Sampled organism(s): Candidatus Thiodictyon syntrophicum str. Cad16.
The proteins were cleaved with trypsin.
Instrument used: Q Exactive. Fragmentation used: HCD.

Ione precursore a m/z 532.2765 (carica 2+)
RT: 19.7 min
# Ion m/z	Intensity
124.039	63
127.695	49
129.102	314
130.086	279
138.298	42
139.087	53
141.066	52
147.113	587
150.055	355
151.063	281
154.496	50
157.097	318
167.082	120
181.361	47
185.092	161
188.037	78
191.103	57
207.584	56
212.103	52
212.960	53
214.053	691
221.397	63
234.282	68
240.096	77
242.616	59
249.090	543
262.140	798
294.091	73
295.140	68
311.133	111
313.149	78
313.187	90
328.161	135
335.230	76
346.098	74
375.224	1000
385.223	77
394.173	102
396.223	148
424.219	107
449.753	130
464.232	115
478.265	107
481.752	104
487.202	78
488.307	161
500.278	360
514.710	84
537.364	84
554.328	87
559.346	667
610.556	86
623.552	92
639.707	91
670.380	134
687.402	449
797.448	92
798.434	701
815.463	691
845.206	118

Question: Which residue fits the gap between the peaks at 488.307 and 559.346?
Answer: Subtraction gives 71.039, which matches the residue mass of alanine (A) (71.037).

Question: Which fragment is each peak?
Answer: y(1)+ (147.11), y(2)+ (262.14), y(3)+ (375.22), y(4)+ (488.31), y(5)+ (559.35), y(6)+ (687.40), y(7)+ (815.46), y(8)++ (481.75), b(2)+ (249.09), y(1)-H2O+ (129.10), y(1)-NH3+ (130.09), y(6)-NH3+ (670.38), y(7)-H2O+ (797.45), y(7)-NH3+ (798.43), y(8)-CH4SO++ (449.75), b(2)-CH4SO+ (185.09), b(3)-CH4SO+ (313.15), b(4)-H2O+ (487.20), parent-CH4SO++ (500.28), internal QAI (313.19), internal QQA (328.16)

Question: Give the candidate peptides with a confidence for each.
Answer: {"TM[+15.9949]QQAILDK": "99%"}

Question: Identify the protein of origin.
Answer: Pyruvate-flavodoxin oxidoreductase (THSYN_04340, A0A2K8U3Z8), residues 537 to 545.

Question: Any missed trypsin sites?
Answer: Count: 0.

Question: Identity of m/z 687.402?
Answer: m/z 687.402 is labelled y(6)+, which refers to the last 6 residues (QAILDK), charge 1+.

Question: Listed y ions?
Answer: y1, y2, y3, y4, y5, y6, y7 and y8.